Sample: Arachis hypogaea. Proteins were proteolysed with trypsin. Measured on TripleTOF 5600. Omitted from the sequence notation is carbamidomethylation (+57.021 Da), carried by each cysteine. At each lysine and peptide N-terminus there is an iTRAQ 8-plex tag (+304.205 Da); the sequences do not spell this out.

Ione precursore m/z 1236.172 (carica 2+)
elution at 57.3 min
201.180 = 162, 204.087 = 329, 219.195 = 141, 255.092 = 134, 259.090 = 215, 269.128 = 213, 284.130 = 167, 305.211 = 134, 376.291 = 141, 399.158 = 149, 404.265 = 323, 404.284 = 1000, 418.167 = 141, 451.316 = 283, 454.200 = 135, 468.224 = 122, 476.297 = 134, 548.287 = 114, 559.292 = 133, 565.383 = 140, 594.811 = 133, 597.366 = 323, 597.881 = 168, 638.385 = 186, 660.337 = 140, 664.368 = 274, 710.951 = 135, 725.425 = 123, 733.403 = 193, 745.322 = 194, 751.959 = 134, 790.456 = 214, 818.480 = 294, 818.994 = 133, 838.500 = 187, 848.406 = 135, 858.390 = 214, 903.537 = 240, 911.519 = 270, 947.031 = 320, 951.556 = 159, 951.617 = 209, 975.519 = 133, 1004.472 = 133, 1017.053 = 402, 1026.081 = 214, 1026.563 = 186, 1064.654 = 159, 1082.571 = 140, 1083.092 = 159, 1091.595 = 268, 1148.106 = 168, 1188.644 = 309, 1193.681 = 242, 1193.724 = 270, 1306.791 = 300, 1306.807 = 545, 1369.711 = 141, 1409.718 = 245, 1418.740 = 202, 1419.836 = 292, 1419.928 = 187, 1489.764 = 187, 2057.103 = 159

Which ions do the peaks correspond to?
b1: 404.284
b3: 638.385
b4: 725.425
b5: 838.500
b6: 951.617
b7: 1064.654
b8: 1193.724
b9: 1306.807
b10: 1419.928
b12 2+: 818.480
b14 2+: 911.519
b15 2+: 947.031
b16 2+: 975.519
b17 2+: 1026.081
b18 2+: 1091.595
b19 2+: 1148.106
b11-H2O 2+: 751.959
b17-H2O 2+: 1017.053
b18-H2O 2+: 1082.571
a1: 376.291
whole tag: 305.211
b12 2+ 13C: 818.994

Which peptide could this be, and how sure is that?
#1 VPHSLLLEILTDEGAGTMITG, 0.99

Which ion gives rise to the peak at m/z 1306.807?
That peak, m/z 1306.807, is b9: the first 9 residues (VPHSLLLEI), charge 1+.

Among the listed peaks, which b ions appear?
b1, b3, b4, b5, b6, b7, b8, b9, b10, b12, b14, b15, b16, b17, b18 and b19.

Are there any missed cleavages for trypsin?
Count: 0.